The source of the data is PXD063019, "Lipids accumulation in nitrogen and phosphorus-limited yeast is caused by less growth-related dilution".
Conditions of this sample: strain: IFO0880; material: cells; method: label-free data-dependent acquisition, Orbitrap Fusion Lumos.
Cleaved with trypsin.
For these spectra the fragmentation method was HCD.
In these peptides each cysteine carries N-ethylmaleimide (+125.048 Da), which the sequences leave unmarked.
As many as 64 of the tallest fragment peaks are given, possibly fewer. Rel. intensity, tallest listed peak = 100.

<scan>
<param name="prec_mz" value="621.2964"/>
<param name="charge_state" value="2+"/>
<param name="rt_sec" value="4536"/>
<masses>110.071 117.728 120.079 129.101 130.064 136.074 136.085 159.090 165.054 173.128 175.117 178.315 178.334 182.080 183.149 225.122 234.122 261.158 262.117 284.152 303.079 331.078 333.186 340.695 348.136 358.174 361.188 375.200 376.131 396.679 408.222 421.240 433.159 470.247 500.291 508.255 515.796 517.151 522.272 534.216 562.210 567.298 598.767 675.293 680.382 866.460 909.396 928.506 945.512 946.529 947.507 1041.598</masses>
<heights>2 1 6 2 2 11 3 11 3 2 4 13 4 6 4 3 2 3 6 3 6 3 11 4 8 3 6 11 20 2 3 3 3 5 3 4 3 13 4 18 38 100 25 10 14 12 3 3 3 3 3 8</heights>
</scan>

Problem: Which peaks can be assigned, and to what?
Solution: [(175.117, "y1 +R"), (333.186, "y3 +GT"), (470.247, "y4 +H"), (567.298, "y5 +P"), (284.152, "y5++"), (680.382, "y6 +L"), (340.695, "y6++"), (866.460, "y7 +W"), (376.131, "b2 +CF"), (562.210, "b3 +W"), (675.293, "b4 +L"), (909.396, "b6 +PH"), (348.136, "a2"), (534.216, "a3"), (110.071, "H immonium"), (120.079, "F immonium"), (159.090, "W immonium")]

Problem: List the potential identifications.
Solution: CFWLPHGTR
Confidence in the match: high
Lower-ranked matches: none in contention